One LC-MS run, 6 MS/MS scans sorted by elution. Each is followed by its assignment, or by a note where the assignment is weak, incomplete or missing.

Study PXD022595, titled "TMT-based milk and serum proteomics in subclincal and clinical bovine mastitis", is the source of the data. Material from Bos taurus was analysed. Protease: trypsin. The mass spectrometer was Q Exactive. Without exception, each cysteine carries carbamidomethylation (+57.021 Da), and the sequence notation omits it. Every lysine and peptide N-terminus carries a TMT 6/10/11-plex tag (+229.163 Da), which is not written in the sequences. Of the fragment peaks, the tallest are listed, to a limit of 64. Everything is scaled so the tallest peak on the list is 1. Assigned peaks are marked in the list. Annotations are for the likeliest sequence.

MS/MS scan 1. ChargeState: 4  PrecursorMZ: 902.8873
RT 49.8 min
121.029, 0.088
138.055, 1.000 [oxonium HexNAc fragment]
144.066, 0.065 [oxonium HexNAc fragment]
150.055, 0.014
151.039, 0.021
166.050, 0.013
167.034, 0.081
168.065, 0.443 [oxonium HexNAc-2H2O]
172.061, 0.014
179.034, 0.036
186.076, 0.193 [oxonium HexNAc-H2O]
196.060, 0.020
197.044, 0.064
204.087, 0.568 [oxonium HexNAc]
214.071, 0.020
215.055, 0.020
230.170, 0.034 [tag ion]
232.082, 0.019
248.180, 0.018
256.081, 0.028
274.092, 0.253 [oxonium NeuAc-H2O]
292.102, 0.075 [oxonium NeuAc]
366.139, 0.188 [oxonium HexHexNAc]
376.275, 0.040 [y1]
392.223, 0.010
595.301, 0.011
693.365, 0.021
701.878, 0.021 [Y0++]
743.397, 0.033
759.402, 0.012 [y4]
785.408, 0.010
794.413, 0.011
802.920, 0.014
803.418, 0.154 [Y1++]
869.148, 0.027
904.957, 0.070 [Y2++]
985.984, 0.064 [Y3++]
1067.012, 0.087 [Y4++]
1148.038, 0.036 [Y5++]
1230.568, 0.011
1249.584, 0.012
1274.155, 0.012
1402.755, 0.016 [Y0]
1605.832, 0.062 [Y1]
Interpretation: N[Glycan:HexNAc4Hex5NeuAc2]ATQHMDK via the M+1 peak
Probability: 90%
Bond coverage: 2 of 7 | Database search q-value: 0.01 | Taxon: Bos taurus

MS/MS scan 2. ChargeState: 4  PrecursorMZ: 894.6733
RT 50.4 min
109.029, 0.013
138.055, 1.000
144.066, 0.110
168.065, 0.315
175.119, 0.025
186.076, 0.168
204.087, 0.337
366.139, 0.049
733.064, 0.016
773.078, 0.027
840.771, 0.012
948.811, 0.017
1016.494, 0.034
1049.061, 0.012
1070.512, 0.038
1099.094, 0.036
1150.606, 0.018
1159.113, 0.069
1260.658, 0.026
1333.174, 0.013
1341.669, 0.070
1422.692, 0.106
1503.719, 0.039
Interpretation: unidentified

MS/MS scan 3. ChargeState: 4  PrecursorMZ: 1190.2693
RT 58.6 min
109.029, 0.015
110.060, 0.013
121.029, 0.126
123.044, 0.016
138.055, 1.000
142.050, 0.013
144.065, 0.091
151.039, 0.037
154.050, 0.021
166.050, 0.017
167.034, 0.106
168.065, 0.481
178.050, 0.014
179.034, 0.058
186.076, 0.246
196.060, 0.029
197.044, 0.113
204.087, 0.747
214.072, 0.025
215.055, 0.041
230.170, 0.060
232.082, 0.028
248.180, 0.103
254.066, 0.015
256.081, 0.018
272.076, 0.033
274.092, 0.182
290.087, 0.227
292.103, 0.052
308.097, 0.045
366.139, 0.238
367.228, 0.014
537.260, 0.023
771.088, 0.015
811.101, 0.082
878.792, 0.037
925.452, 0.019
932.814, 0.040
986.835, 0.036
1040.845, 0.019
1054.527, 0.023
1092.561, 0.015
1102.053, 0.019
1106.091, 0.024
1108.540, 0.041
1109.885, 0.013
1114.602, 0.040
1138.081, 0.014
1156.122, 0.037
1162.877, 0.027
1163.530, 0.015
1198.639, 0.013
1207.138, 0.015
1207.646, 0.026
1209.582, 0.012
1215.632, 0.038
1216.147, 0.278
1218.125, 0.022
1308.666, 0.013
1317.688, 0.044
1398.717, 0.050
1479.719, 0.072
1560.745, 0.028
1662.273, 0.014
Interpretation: unidentified

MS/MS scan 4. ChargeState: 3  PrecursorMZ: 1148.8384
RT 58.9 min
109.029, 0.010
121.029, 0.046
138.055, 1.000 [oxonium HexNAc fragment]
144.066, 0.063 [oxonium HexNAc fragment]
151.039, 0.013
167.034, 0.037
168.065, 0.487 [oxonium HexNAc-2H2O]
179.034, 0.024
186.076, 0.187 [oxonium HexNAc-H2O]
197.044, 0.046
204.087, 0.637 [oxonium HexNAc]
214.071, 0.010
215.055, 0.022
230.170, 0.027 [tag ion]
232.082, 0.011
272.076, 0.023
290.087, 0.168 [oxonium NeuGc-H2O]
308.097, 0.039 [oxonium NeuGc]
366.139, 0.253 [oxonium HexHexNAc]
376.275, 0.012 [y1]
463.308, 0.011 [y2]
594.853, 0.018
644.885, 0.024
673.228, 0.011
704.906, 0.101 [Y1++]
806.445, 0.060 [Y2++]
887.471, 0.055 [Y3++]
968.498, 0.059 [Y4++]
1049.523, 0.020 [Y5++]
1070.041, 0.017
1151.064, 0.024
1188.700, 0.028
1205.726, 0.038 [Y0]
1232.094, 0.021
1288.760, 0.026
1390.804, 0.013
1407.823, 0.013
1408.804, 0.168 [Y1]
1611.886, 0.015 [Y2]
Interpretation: QN[Glycan:HexNAc4Hex5NeuGc2]GTLSK via the M+2 peak
Probability: 90%
Bond coverage: 2 of 6 | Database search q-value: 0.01

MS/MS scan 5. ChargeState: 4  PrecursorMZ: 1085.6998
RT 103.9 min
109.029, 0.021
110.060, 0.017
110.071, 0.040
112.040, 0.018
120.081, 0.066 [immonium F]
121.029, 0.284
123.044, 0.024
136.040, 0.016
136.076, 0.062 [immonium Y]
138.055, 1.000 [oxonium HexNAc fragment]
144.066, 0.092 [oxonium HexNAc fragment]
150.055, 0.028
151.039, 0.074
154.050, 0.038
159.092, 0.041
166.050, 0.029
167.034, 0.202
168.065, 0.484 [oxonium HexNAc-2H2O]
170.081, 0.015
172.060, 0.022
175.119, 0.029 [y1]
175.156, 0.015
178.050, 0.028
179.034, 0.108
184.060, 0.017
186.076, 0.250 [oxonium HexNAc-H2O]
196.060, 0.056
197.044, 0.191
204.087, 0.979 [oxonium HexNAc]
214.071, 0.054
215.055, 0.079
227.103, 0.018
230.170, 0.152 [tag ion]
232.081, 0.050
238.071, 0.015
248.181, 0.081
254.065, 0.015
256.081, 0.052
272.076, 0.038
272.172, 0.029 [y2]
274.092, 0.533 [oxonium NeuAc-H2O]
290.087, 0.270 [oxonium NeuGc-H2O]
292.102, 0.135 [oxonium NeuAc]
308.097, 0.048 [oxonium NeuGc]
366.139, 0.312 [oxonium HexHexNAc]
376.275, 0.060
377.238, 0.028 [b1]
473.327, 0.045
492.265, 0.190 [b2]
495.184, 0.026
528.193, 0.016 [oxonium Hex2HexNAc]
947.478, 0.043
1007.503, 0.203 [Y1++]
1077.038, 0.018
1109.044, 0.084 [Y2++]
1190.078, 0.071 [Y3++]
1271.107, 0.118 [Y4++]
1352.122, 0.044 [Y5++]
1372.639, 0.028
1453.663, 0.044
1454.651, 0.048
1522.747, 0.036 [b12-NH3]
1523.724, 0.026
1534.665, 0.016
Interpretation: FDPVTGEVN[Glycan:HexNAc4Hex5NeuAc1NeuGc2]STYPR via the M+1 peak
Probability: 90%
Bond coverage: 4 of 13 | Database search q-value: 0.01 | Taxon: Bos taurus

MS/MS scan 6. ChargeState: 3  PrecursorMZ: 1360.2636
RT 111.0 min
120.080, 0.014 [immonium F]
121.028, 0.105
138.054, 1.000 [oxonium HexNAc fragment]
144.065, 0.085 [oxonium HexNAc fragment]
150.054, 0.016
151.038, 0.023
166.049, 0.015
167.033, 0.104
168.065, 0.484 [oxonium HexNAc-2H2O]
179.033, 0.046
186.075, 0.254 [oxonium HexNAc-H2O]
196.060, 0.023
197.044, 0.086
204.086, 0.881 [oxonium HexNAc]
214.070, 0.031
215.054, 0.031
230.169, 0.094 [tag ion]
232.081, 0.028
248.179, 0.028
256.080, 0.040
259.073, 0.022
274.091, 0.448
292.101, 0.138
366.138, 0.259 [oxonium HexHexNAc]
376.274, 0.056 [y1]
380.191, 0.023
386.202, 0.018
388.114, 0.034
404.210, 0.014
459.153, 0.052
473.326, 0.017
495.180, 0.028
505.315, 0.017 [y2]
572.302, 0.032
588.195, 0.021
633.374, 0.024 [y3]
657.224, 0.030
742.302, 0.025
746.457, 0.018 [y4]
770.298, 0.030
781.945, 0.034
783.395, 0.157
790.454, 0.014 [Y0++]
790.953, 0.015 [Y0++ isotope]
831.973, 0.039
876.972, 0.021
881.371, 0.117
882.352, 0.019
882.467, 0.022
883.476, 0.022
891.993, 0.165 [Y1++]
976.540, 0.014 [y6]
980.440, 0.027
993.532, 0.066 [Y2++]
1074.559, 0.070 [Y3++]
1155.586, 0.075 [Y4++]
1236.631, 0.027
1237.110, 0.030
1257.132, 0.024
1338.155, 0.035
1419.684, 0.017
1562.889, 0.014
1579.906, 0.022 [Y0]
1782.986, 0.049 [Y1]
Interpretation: FNLTEIQEK carrying about 2499 Da of N-glycan of unsettled composition
Probability: 90%